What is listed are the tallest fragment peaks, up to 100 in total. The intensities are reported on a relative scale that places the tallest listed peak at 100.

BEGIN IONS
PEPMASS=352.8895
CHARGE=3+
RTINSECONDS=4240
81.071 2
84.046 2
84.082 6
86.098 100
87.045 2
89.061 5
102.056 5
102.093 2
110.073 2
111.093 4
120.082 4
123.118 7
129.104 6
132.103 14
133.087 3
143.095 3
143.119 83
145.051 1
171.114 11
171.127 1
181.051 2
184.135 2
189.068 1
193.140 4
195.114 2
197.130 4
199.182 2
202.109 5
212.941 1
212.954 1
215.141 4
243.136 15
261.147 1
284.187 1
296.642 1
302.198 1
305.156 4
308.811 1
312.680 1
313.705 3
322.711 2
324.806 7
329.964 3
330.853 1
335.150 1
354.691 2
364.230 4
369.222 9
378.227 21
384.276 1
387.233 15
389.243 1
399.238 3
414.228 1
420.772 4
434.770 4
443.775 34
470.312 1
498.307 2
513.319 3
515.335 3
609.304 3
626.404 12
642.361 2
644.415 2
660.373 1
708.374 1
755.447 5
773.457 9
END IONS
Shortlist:
1. GLLERVKEL, probability 0.99
PTMs: none | Chemical formula: C47H85N13O14 | Calculated mass: 1055.6339 Da | Precursor error: +12.1 ppm | Share of listed intensity explained: 74% | Bond coverage: 6 of 8 | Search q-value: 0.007 | Taxon: Homo sapiens
Fragment matches: 84.046 is Imm-E-H2O, 84.082 is Imm-K-NH3, 86.098 is Imm-L/I, 102.056 is Imm-E, 132.103 is y1, 143.119 is a2, 171.114 is b2, 243.136 is y2-H2O, 261.147 is y2, 313.705 is y5-H2O++, 322.711 is y5++, 378.227 is y6-H2O++, 384.276 is int(RVK), 387.233 is y6++, 389.243 is y3, 399.238 is int(LER), 434.770 is y7-H2O++, 443.775 is y7++, 498.307 is int(LERV), 513.319 is int(ERVK), 626.404 is y5-H2O, 644.415 is y5, 755.447 is y6-H2O, 773.457 is y6

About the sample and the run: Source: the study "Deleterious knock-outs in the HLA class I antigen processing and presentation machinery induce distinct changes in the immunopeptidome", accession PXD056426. Origin (species): Homo sapiens. Recorded for this sample: strain: HAP1; material: cultured cells; extract: HLA class I immunopeptides (W6/32 immunoprecipitation). Which protease was used? None; the peptides were measured undigested. Precursors were fragmented using HCD; instrument: Q Exactive HF.